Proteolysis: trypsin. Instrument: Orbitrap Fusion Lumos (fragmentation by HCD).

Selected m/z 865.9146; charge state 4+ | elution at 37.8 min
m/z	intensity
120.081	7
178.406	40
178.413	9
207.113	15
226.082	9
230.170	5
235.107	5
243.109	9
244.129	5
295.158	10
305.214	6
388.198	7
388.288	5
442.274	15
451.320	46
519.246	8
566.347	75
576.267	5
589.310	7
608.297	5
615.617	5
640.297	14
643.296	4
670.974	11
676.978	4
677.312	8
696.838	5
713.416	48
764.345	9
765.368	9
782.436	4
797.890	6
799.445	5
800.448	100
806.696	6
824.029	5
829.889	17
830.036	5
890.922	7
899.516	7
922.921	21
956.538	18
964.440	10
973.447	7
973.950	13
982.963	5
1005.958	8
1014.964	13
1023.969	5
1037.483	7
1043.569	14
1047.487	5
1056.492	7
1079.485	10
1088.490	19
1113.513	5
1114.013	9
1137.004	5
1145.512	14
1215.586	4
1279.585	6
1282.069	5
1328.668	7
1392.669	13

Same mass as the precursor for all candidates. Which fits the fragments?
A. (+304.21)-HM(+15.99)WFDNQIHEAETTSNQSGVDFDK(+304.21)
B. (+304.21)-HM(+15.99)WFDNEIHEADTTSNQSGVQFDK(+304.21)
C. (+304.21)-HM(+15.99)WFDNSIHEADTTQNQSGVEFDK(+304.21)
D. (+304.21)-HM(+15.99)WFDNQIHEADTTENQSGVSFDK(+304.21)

Choice D ((+304.21)-HM(+15.99)WFDNQIHEADTTENQSGVSFDK(+304.21)). Matching the b and y ions to the spectrum gives 16 for A, 11 for B, 10 for C and 27 for D.

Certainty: very strong
What each peak is: 451.320 = y1, 566.347 = y2, 713.416 = y3, 800.448 = y4, 899.516 = y5, 956.538 = y6, 1043.569 = y7, 442.274 = b1, 589.310 = b2, 295.158 = b2^2+, 388.198 = b3^2+, 1037.483 = b5, 519.246 = b5^2+, 576.267 = b6^2+, 1279.585 = b7, 640.297 = b7^2+, 1392.669 = b8, 696.838 = b8^2+, 765.368 = b9^2+, 829.889 = b10^2+, 922.921 = b12^2+, 615.617 = b12^3+, 973.447 = b13^2+, 1023.969 = b14^2+, 1088.490 = b15^2+, 1145.512 = b16^2+, 806.696 = b17^3+, 782.436 = y4-H2O, 1215.586 = b7-CH4SO, 1328.668 = b8-CH4SO, 964.440 = b13-H2O^2+, 1014.964 = b14-H2O^2+, 1079.485 = b15-H2O^2+, 1137.004 = b16-NH3^2+, 207.113 = internal SF-CO, 235.107 = internal SF, 243.109 = internal NQ, 244.129 = internal SGV, 120.081 = F immonium, 305.214 = tag ion, 973.950 = b13^2+ isotope